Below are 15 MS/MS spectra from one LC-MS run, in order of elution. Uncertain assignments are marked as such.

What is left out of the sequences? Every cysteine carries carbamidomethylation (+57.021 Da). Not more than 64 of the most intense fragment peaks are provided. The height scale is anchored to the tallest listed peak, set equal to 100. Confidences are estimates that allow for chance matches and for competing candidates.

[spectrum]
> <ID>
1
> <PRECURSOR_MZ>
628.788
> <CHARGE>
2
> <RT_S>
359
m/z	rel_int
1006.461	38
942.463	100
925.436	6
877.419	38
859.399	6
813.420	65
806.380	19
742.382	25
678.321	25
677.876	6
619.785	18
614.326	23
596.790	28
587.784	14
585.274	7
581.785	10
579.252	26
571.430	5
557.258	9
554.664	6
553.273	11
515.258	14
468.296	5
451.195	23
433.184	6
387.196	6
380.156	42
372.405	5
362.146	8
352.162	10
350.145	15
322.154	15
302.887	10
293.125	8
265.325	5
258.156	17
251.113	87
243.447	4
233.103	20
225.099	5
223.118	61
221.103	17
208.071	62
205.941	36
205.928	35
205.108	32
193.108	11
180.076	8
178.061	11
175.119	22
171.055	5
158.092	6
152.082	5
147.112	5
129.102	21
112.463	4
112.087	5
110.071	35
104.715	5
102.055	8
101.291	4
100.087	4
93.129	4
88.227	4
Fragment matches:
y1 +R: 175.119
y2 +M(ox): 322.154
y7: 877.419
y8 +E: 1006.461
b2 +(+26)-SH: 251.113
b3 +E: 380.156
b4 +A: 451.195
b5 +Q: 579.252
b6 +V: 678.321
b7 +Q: 806.380
y1-NH3: 158.092
y2-CH4SO: 258.156
y3-CH4SO: 387.196
y4-CH4SO: 515.258
y5-CH4SO: 614.326
y6-CH4SO: 742.382
y7-CH4SO: 813.420
y8-CH4SO: 942.463
b2-H2O: 233.103
b3-H2O: 362.146
b4-H2O: 433.184
a2: 223.118
a3: 352.162
prec-CH4SO 2+: 596.790
prec-H2O 2+: 619.785
imm(E): 102.055
imm(H): 110.071
imm(R-NH3): 112.087
Proposed sequence: (+26)-SHEAQVQEM(ox)R (moderate, 80%); something unlisted (very weak, 20%)

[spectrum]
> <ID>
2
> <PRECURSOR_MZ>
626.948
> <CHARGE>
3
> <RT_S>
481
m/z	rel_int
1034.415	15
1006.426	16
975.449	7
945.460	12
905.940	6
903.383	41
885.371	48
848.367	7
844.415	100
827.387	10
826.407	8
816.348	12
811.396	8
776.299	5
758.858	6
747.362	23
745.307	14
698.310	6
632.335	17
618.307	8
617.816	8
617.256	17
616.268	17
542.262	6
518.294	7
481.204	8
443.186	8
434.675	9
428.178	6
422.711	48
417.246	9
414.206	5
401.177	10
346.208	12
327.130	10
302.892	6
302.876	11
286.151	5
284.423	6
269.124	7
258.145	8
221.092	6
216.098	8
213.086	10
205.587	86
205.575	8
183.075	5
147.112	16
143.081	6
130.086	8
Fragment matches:
y1 +K: 147.112
y3 +AQ: 346.208
y4 +A: 417.246
y5 +T: 518.294
y6 +N: 632.335
y7 +D: 747.362
y8 +P: 844.415
y8 2+: 422.711
y9 +M: 975.449
b2 +ER: 286.151
b3 +N(deam): 401.177
b5 +TD: 617.256
b6 +Q: 745.307
b7 +A: 816.348
b8 +S: 903.383
b9 +M: 1034.415
y1-NH3: 130.086
y2-NH3: 258.145
y8-H2O: 826.407
y8-NH3: 827.387
b2-NH3: 269.124
b8-H2O: 885.371
b8-H2O 2+: 443.186
a9: 1006.426
AA internal: 143.081
PD internal: 213.086
NT internal: 216.098
PDN internal: 327.130
PDNT internal: 428.178
Proposed sequence: ERN(deam)TDQASMPDNTAAQK at M+1 (moderate, 80%); ERNTDQ(deam)ASMPDNTAAQK at M+1 (very weak, 10%)

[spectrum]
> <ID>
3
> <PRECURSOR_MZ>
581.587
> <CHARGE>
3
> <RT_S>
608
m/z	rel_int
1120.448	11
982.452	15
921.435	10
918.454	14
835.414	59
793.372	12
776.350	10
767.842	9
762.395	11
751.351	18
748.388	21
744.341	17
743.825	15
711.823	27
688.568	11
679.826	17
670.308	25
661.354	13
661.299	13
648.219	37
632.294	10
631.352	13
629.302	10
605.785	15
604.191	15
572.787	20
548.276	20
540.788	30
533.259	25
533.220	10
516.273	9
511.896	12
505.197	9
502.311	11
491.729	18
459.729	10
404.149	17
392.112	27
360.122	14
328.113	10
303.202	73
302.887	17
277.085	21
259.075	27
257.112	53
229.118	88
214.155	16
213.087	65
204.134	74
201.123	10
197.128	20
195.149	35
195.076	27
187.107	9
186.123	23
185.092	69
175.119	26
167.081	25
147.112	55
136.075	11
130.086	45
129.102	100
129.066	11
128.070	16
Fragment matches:
y1 +K: 147.112
y2 +G: 204.134
y3 +V: 303.202
y5 +DD: 533.259
y6 +K: 661.354
y7 +S: 748.388
y8 +S: 835.414
y9 +M(ox): 982.452
y9 2+: 491.729
y10 2+ +L: 548.276
y11 2+ +D: 605.785
y12 2+ +E: 670.308
b3 +(ac)-TEM: 404.149
b5 +ED: 648.219
y1-H2O: 129.102
y1-NH3: 130.086
y2-H2O: 186.123
y2-NH3: 187.107
y9-CH4SO: 918.454
y9-CH4SO 2+: 459.729
y10-CH4SO 2+: 516.273
y12-H2O 2+: 661.299
EDLM(ox) internal: 505.197
Proposed sequence: (ac)-TEMEDLM(ox)SSKDDVGK (strong, 90%)

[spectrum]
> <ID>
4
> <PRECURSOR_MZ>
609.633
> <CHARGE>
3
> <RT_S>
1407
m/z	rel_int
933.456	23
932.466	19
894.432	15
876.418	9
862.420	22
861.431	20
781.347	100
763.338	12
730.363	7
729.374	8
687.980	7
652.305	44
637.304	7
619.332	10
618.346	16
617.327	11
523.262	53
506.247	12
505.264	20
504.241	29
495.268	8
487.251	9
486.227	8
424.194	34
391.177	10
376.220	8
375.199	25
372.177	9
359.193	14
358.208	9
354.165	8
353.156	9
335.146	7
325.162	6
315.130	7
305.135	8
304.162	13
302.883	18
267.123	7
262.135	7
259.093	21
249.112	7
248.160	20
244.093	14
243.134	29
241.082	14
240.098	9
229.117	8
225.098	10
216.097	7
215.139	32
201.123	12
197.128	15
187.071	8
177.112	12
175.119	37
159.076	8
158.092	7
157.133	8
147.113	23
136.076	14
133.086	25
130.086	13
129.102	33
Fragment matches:
y1 +K: 147.113
y2 +T: 248.160
y3 +Q: 376.220
y4 +E: 505.264
y5 +L: 618.346
y7 +DQ: 861.431
y8 +A: 932.466
b2 +HS: 225.098
b3 +Q: 353.156
b4 +A: 424.194
b5 +V: 523.262
b5 2+: 262.135
b6 +E: 652.305
b7 +E: 781.347
b7 2+: 391.177
b8 +L: 894.432
y1-H2O: 129.102
y1-NH3: 130.086
y3-H2O: 358.208
y3-NH3: 359.193
y4-H2O: 487.251
y6-NH3: 729.374
b3-H2O: 335.146
b7-H2O: 763.338
b8-H2O: 876.418
a3: 325.162
a5: 495.268
AD-CO internal: 159.076
AD internal: 187.071
VE-CO internal: 201.123
EL-CO internal: 215.139
SQ internal: 216.097
VE internal: 229.117
EE-H2O internal: 241.082
EL internal: 243.134
DQ internal: 244.093
EE internal: 259.093
ADQ internal: 315.130
EEL-H2O internal: 354.165
EEL internal: 372.177
Proposed sequence: HSQAVEELADQLEQTK at M+1 (moderate, 65%); HSQAVEELADQ(deam)LEQTK (very weak, 20%); something unlisted (very weak, 15%)
A deamidated peptide is hard to tell from a heavier isotope of the unmodified one.

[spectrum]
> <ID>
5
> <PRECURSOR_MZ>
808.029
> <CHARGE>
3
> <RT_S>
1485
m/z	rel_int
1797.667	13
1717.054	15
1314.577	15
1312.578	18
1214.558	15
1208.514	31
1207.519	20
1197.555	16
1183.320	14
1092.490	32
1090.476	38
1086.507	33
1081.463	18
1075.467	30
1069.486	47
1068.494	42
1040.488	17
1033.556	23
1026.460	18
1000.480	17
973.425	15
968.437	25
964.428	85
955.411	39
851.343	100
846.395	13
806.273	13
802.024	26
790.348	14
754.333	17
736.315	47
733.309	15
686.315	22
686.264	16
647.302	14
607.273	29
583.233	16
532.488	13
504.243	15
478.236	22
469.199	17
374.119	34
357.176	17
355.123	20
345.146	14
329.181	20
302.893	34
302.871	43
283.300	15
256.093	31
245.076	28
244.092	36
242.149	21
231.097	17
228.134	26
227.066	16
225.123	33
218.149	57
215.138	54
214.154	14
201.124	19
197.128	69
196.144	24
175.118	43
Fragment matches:
y2 +AK: 218.149
y4 +ME: 478.236
y5 +E: 607.273
y6 +E: 736.315
y7 +D: 851.343
y8 +L: 964.428
y9 +Q: 1092.490
y10 +D: 1207.519
b8: 973.425
b9 +L: 1086.507
b10 +Q: 1214.558
y2-NH3: 201.124
y3-H2O: 329.181
y9-NH3: 1075.467
y18-NH3 2+: 1081.463
b2-H2O: 225.123
b4-H2O: 469.199
b6-H2O: 754.333
b8-H2O: 955.411
b9-H2O: 1068.494
b9-NH3: 1069.486
b10-NH3: 1197.555
b11-NH3: 1312.578
a2: 215.138
prec-NH3 3+: 802.024
LQ-CO internal: 214.154
ED-H2O internal: 227.066
LQ internal: 242.149
QD internal: 244.092
ED internal: 245.076
LQD internal: 357.176
EDE internal: 374.119
y10 isotope: 1208.514
Proposed sequence: Q(deam)LEDERNSLQDQLDEEMEAK at M+1 (weak, 40%); QLEDERNSLQ(deam)DQLDEEMEAK at M+1 (very weak, 25%); Q(deam)LEDERNSLQ(deam)DQLDEEMEAK (very weak, 20%); something unlisted (very weak, 15%)
A deamidated peptide is hard to tell from a heavier isotope of the unmodified one.

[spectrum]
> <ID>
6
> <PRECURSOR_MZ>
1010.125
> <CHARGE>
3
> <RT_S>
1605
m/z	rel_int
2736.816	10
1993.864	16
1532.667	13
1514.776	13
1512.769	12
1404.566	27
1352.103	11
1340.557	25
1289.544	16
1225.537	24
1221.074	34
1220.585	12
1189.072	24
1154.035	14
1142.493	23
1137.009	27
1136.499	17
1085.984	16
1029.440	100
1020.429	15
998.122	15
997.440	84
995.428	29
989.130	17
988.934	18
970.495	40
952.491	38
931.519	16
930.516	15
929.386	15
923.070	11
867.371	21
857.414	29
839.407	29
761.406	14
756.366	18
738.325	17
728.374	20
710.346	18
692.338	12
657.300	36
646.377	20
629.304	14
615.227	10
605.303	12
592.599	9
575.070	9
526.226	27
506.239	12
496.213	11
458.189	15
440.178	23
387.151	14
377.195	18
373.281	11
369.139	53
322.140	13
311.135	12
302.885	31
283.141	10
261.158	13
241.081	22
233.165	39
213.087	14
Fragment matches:
y3 +AMR: 377.195
y4 +E: 506.239
y6 +TM: 738.325
y7 +E: 867.371
y8 +Q: 995.428
y9 +F: 1142.493
y10 +M(ox): 1289.544
y11 +D: 1404.566
y12 +K: 1532.667
y17 2+: 1029.440
y18 2+ +I: 1085.984
y19 2+ +T: 1136.499
y24 3+: 923.070
b2 +FL: 261.158
b6: 657.300
b7 +V: 756.366
b8 +T: 857.414
b9 +I: 970.495
y10-CH4SO: 1225.537
y11-CH4SO: 1340.557
y17-CH4SO: 1993.864
y17-CH4SO 2+: 997.440
y17-H2O 2+: 1020.429
b8-H2O: 839.407
b9-H2O: 952.491
b20-NH3 2+: 1137.009
a2: 233.165
a6: 629.304
a7: 728.374
PGQ internal: 283.141
PGQQD internal: 526.226
Proposed sequence: FLSN(deam)GHVTIPGQQDKDM(ox)FQETMEAMR at M+1 (strong, 90%)

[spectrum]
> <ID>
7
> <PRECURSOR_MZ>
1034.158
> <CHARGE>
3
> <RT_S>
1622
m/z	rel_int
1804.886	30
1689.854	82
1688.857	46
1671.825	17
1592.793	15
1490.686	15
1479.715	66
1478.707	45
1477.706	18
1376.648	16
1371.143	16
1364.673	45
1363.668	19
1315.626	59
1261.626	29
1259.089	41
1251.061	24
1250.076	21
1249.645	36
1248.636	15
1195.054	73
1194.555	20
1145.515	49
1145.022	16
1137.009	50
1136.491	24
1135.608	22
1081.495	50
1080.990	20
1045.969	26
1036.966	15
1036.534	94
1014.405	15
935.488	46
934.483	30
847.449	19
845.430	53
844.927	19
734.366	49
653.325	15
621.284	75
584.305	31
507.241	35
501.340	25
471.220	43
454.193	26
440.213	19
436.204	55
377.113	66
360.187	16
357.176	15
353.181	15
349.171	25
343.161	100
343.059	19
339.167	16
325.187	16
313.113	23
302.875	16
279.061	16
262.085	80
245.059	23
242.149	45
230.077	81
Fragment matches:
y4: 501.340
y10: 1261.626
y11 +D: 1376.648
y12 +N: 1490.686
y17 2+: 1045.969
y18 2+ +A: 1081.495
y19 2+ +Q: 1145.515
y20 2+ +V: 1195.054
y21 2+ +Q: 1259.089
y22 2+ +L: 1315.626
b2 +ND: 230.077
b3 +L: 343.161
b4 +Q: 471.220
b5 +L: 584.305
y17-H2O 2+: 1036.966
y19-NH3 2+: 1137.009
y21-H2O 2+: 1250.076
y23-NH3 2+: 1371.143
b4-NH3: 454.193
DLQ internal: 357.176
Proposed sequence: NDLQLQVQAEQDN(deam)LNDAEERCDQLIK (weak, 45%); NDLQLQVQAEQ(deam)DNLNDAEERCDQLIK (very weak, 35%); something unlisted (very weak, 20%)
The site of the modification is ambiguous.

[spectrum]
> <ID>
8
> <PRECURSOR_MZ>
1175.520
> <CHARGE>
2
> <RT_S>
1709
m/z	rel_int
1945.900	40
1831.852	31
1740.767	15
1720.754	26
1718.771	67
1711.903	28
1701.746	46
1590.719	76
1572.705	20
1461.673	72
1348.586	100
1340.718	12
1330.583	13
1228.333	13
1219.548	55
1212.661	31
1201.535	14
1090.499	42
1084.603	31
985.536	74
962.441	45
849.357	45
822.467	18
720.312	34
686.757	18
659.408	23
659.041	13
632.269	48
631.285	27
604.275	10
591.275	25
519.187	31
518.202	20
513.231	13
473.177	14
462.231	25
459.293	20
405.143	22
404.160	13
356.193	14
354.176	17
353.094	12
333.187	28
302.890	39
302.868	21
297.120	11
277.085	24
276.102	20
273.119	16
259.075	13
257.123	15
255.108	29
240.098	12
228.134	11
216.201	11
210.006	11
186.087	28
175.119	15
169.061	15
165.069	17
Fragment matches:
y1 +R: 175.119
y3 +SA: 333.187
y4 +E: 462.231
y5 +E: 591.275
y6 +E: 720.312
y7 +E: 849.357
y8 +L: 962.441
y9 +Q: 1090.499
y10 +E: 1219.548
y11 +E: 1348.586
y12 +L: 1461.673
y13 +E: 1590.719
y14 +Q: 1718.771
y15 +I: 1831.852
y16 +N: 1945.900
b2 +M(ox)Q(deam): 277.085
b3 +Q: 405.143
b4 +N: 519.187
b5 +I: 632.269
y10-H2O: 1201.535
y11-H2O: 1330.583
y13-H2O: 1572.705
y14-NH3: 1701.746
b2-H2O: 259.075
a5: 604.275
NI internal: 228.134
QNI internal: 356.193
Proposed sequence: M(ox)Q(deam)QNIQELEEQLEEEESAR (weak, 50%); M(ox)QQ(deam)NIQELEEQLEEEESAR (very weak, 35%); M(ox)QQNIQELEEQLEEEESAR at M+1 (very weak, 10%)

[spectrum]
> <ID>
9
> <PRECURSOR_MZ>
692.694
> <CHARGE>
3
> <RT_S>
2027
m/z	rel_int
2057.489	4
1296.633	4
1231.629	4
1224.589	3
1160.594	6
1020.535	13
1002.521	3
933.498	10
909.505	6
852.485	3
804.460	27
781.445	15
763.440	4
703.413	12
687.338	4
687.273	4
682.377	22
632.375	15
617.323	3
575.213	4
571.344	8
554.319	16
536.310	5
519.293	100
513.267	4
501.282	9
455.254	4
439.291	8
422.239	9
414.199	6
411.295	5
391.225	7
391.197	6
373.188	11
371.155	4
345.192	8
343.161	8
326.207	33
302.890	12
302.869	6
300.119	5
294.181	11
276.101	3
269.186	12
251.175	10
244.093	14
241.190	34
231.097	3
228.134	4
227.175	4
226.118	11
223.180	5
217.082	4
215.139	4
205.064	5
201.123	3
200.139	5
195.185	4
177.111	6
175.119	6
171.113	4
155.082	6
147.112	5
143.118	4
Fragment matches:
y1 +K: 147.112
y2 +F: 294.181
y4 +GA: 422.239
y5 +P: 519.293
y6 +L: 632.375
y7 +A: 703.413
y8 +T: 804.460
y9 +E: 933.498
y10 +S: 1020.535
y12 +GM(ox): 1224.589
b2 +(ac)-II: 269.186
b3 +G: 326.207
b4 +L: 439.291
b5 +D: 554.319
b6 +Q: 682.377
b7 +V: 781.445
b8 +A: 852.485
b9 +G: 909.505
y10-H2O: 1002.521
y12-CH4SO: 1160.594
y13-CH4SO: 1231.629
b2-H2O: 251.175
b5-H2O: 536.310
b7-H2O: 763.440
a2: 241.190
a4: 411.295
IG-CO internal: 143.118
PG internal: 155.082
IG internal: 171.113
QV-CO internal: 200.139
GM(ox) internal: 205.064
SE internal: 217.082
PGA internal: 226.118
QV internal: 228.134
ET internal: 231.097
DQ internal: 244.093
AGM(ox) internal: 276.101
DQV internal: 343.161
PGAF internal: 373.188
GLDQ internal: 414.199
Proposed sequence: (ac)-IIGLDQVAGM(ox)SETALPGAFK (strong, 85%); something unlisted (very weak, 15%)

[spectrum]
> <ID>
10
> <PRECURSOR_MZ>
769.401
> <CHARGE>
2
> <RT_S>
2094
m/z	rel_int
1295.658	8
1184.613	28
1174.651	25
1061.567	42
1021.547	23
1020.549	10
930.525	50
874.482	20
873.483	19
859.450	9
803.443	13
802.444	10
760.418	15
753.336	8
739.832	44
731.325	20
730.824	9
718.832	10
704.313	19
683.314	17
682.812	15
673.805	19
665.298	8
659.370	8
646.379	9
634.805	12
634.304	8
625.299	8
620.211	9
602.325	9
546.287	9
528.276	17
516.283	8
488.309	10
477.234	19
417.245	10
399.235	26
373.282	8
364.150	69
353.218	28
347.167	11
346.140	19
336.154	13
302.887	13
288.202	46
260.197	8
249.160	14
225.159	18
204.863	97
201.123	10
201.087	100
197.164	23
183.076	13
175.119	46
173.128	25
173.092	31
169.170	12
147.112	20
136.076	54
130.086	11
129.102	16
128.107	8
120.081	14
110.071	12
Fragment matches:
y1 +K: 147.112
y2 +L: 260.197
y3 +L: 373.282
y4 +D: 488.309
y6 +SA: 646.379
y7 +N: 760.418
y9 +GL: 930.525
y10 +M: 1061.567
y11 +L: 1174.651
b2 +(ac)-SA: 201.087
b3 +Y: 364.150
b4 +L: 477.234
b6 +MG: 665.298
y1-H2O: 129.102
y1-NH3: 130.086
b2-H2O: 183.076
b3-H2O: 346.140
a2: 173.092
a3: 336.154
imm(Y): 136.076
Proposed sequence: (ac)-SAYLMGLNSADLLK (strong, 85%); something unlisted (very weak, 15%)

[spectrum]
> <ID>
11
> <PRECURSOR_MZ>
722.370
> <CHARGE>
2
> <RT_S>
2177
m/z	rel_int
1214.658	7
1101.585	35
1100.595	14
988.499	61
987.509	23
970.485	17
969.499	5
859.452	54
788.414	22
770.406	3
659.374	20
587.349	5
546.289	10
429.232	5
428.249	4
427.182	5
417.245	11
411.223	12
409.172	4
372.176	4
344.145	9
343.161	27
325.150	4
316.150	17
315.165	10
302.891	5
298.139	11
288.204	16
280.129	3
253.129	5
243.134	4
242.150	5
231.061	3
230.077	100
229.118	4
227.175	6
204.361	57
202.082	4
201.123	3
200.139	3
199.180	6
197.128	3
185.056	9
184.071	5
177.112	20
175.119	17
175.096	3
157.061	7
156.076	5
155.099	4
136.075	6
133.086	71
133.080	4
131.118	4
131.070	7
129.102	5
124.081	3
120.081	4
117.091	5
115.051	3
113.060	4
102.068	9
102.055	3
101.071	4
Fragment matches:
y1 +R: 175.119
y2 +L: 288.204
y3 +E: 417.245
y4 +E: 546.289
y5 +L: 659.374
y6 +E: 788.414
y7 +A: 859.452
y8 +Q(deam): 988.499
y9 +L: 1101.585
y10 +L: 1214.658
b2 +NN(deam): 230.077
b3 +L: 343.161
y6-H2O: 770.406
y8-H2O: 970.485
b3-H2O: 325.150
a2: 202.082
a3: 315.165
LL-CO internal: 199.180
N(deam)L-CO internal: 201.123
LL internal: 227.175
N(deam)L internal: 229.118
LQ(deam) internal: 243.134
ELE internal: 372.176
imm(E): 102.055
Proposed sequence: NN(deam)LLQ(deam)AELEELR (moderate, 75%); N(deam)NLLQ(deam)AELEELR (very weak, 20%)
The site of the modification is ambiguous.

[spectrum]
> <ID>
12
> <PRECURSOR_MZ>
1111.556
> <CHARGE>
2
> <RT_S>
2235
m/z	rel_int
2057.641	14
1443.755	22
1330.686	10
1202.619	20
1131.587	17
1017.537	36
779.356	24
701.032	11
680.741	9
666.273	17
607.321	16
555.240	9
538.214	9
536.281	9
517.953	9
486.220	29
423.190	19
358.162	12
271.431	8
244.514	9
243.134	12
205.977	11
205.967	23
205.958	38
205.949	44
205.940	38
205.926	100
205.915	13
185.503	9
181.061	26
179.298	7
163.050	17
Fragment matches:
y5: 536.281
y6 +A: 607.321
y10: 1017.537
y11 +N: 1131.587
y12 +A: 1202.619
y13 +Q: 1330.686
y14 +I: 1443.755
b4: 423.190
b5 +D: 538.214
b6 +Q: 666.273
b7 +I: 779.356
Proposed sequence: GTLEDQIIQANPALEAFGNAK plus a sodium ion in place of a proton (+21.982 Da), site not determined (strong, 90%)

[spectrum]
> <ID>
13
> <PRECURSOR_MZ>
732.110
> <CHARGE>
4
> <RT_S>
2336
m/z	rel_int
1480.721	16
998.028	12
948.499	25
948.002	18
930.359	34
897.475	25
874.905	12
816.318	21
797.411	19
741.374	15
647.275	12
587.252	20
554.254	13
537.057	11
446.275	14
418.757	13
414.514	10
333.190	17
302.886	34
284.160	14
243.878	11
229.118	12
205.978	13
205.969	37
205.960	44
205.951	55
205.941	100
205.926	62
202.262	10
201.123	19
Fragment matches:
y2 +WK: 333.190
y3 +L: 446.275
y13: 1480.721
y14 2+ +L: 797.411
y16 2+ +SL: 897.475
y17 2+ +T: 948.002
b5: 587.252
b7 +ND: 816.318
b8 +N: 930.359
PLNDN internal: 554.254
y17 2+ isotope: 948.499
Proposed sequence: NM(ox)DPLNDNVTSLLNASSDKFVADLWK at M+2 (moderate, 75%); NMDP(ox)LNDNVTSLLNASSDKFVADLWK at M+2 (very weak, 15%)
The site of the modification is ambiguous.

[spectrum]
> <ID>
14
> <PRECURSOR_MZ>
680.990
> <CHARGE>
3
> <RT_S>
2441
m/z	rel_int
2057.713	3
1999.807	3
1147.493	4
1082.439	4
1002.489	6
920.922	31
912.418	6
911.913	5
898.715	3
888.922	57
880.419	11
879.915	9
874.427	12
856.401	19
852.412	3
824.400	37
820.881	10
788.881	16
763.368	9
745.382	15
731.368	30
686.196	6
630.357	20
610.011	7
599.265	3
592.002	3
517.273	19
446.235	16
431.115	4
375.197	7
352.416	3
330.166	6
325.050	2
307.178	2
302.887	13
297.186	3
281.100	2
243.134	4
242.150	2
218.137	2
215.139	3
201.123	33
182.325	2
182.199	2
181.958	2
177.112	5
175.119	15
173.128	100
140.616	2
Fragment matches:
y1 +R: 175.119
y3 +AE: 375.197
y4 +A: 446.235
y5 +A: 517.273
y6 +L: 630.357
y7 +D: 745.382
y8 +E: 874.427
y9 +Q: 1002.489
y14 2+: 820.881
y15 2+ +A: 856.401
y16 2+ +E: 920.922
b2 +SL: 201.123
b3 +E: 330.166
y14-CH4SO 2+: 788.881
y15-CH4SO 2+: 824.400
y16-CH4SO 2+: 888.922
y16-H2O 2+: 911.913
a2: 173.128
LE-CO internal: 215.139
QL internal: 242.150
LE internal: 243.134
y16-H2O 2+ isotope: 912.418
Proposed sequence: SLEADLM(ox)QLQEDLAAAER and a sodium ion in place of a proton (+21.982 Da), position not fixed by the fragments (strong, 90%)

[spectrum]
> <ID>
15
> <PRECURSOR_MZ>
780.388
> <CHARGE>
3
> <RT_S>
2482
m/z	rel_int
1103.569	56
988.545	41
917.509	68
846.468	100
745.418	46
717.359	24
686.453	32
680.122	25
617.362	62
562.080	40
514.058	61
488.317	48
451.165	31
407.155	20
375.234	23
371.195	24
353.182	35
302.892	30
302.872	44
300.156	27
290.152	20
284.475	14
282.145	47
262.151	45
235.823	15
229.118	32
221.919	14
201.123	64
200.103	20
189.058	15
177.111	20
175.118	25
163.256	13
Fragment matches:
y1 +R: 175.118
y2 +S: 262.151
y3 +L: 375.234
y4 +L: 488.317
y5 +Q(deam): 617.362
y6 +Q: 745.418
y7 +T: 846.468
y8 +A: 917.509
y9 +A: 988.545
y10 +D: 1103.569
b2 +EV: 229.118
b3 +A: 300.156
b4 +A: 371.195
b7 +FAQ: 717.359
b3-H2O: 282.145
b4-H2O: 353.182
a2: 201.123
AQ internal: 200.103
AAF internal: 290.152
FGSD internal: 407.155
Proposed sequence: EVAAFAQFGSDLDAATQQ(deam)LLSR (strong, 95%)

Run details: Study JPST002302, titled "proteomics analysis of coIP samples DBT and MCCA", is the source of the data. The biological material was derived from Mus musculus. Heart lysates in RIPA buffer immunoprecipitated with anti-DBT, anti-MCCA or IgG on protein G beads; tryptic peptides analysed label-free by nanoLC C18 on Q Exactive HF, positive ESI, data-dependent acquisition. The sample: treatment: IgG control pull-down. Protein cleavage by trypsin. Ions fragmented via HCD.